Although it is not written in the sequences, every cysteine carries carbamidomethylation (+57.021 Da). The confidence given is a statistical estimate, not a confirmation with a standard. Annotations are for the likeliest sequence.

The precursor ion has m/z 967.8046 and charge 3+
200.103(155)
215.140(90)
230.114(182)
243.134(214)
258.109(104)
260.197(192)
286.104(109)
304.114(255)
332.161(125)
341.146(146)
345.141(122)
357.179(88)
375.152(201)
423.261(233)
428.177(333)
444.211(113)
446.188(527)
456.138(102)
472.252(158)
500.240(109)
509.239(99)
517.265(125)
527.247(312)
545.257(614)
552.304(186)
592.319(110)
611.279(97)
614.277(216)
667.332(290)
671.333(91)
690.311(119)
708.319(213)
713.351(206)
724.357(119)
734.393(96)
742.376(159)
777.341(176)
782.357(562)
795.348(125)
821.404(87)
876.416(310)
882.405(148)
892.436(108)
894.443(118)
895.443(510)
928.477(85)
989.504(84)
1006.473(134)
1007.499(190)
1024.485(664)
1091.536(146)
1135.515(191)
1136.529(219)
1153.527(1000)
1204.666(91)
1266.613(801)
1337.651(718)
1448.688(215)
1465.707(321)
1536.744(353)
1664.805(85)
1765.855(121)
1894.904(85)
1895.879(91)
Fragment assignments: 260.20 -> y2 +LK | 423.26 -> y3 +Y | 552.30 -> y4 +E | 667.33 -> y5 +D | 782.36 -> y6 +D | 895.44 -> y7 +L | 1024.49 -> y8 +E | 1153.53 -> y9 +E | 1266.61 -> y10 +L | 1337.65 -> y11 +A | 1465.71 -> y12 +Q | 1536.74 -> y13 +A | 1664.81 -> y14 +Q | 1765.86 -> y15 +T | 1894.90 -> y16 +E | 304.11 -> b3 +TSD | 375.15 -> b4 +A | 446.19 -> b5 +A | 545.26 -> b6 +V | 708.32 -> b7 +Y | 795.35 -> b8 +S | 1007.50 -> b10 +VI | 1006.47 -> y8-H2O | 1135.52 -> y9-H2O | 1448.69 -> y12-NH3 | 724.36 -> y12-H2O(2+) | 286.10 -> b3-H2O | 428.18 -> b5-H2O | 527.25 -> b6-H2O | 690.31 -> b7-H2O | 777.34 -> b8-H2O | 876.42 -> b9-H2O | 989.50 -> b10-H2O | 517.27 -> a6 | 200.10 -> internal QA | 215.14 -> internal IE-CO | 230.11 -> internal TQ | 243.13 -> internal IE | 258.11 -> internal DAA | 345.14 -> internal SDAA | 357.18 -> internal DAAV | 1136.53 -> y9-H2O iso1 | 1895.88 -> y16 iso1
Proposed sequence: TSDAAVYSVIETQAQALEELDDEYLK
Estimated probability: 99%
Modified residues: none
Theoretical neutral mass: 2900.3815 Da
Precursor mass error: +3.6 ppm
Intensity explained: 82%
Cleavages seen: 21 of 25
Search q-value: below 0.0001
From protein: Phosphoenolpyruvate-protein phosphotransferase (ptsI, A0A6L9JJ88)
Residues: 99-124
Stretches of unproven order: T1-D3, V9-I10, L25-K26

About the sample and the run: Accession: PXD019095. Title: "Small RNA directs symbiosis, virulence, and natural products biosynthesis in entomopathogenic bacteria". The sample was sourced from Photorhabdus laumondii. Digested with trypsin. Acquired on Q Exactive.